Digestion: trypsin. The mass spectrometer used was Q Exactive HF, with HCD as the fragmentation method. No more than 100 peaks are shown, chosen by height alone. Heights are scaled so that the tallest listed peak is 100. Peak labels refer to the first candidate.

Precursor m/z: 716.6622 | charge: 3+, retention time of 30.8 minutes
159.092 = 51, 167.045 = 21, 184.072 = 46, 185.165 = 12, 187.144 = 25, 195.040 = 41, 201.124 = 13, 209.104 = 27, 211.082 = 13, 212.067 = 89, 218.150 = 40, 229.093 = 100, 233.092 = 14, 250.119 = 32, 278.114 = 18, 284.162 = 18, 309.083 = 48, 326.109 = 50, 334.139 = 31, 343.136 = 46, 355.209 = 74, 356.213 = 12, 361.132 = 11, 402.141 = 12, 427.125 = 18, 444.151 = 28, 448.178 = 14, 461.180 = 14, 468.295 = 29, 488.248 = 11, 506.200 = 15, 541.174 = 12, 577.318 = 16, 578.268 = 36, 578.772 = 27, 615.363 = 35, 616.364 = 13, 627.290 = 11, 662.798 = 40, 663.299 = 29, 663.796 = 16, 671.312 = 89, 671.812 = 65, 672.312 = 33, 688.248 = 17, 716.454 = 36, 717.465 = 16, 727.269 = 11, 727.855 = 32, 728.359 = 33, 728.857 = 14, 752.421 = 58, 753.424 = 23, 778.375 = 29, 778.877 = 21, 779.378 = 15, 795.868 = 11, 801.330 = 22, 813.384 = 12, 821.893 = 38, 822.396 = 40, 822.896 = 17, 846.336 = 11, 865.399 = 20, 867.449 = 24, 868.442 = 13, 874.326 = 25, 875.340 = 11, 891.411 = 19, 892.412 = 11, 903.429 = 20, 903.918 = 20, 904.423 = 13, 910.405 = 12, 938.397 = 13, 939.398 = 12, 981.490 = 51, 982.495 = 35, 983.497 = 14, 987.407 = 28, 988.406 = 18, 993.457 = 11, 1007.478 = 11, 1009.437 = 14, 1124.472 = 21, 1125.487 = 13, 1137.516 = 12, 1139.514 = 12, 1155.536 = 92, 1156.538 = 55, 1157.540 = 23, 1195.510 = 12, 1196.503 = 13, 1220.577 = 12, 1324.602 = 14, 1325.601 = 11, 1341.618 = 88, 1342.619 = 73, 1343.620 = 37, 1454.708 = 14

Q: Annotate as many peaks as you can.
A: y2 +AK = 218.150, y3 +H = 355.209, y4 +I = 468.295, y5 +F = 615.363, y6 +H = 752.421, y7 +D = 867.449, y8 +N = 981.490, y9 +C(+71.04) = 1155.536, y9(2+) = 578.268, y10 +W = 1341.618, y10(2+) = 671.312, y11 +I = 1454.708, y11(2+) = 727.855, y12(2+) +T = 778.375, y13(2+) +S = 821.893, y14(2+) +Y = 903.429, b2 +NN = 229.093, b3 +N = 343.136, b4 +Y = 506.200, y2-17 = 201.124, y9-18 = 1137.516, y10-17 = 1324.602, y10-17(2+) = 662.798, y13-17(2+) = 813.384, b2-18 = 211.082, b2-17 = 212.067, b3-17 = 326.109, int(HA) = 209.104, int(NY-28) = 250.119, int(NY) = 278.114, int(WC(+71.04)) = 361.132, int(STIW) = 488.248, Imm-W = 159.092, y3 13C = 356.213, y9(2+) 13C = 578.772, y5 13C = 616.364, y10-17(2+) 13C = 663.299, y10-17(2+) 13C2 = 663.796, y10(2+) 13C = 671.812, y10(2+) 13C2 = 672.312, y11(2+) 13C = 728.359, y11(2+) 13C2 = 728.857, y6 13C = 753.424, y12(2+) 13C = 778.877, y12(2+) 13C2 = 779.378, y13(2+) 13C = 822.396, y13(2+) 13C2 = 822.896, y8 13C = 982.495, y8 13C2 = 983.497, y9 13C = 1156.538, y9 13C2 = 1157.540, y10-17 13C = 1325.601, y10 13C = 1342.619, y10 13C2 = 1343.620

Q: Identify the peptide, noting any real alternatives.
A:
* NNNYSTIWC(+71.04)NDHFIHAK: 0.90

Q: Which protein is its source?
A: Pre-mRNA-splicing factor ATP-dependent RNA helicase PRP16 (DHX38, Q92620), residues 1020 to 1036.

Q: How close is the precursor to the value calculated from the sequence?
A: We calculate m/z 716.6620, so the error is +0.2 ppm.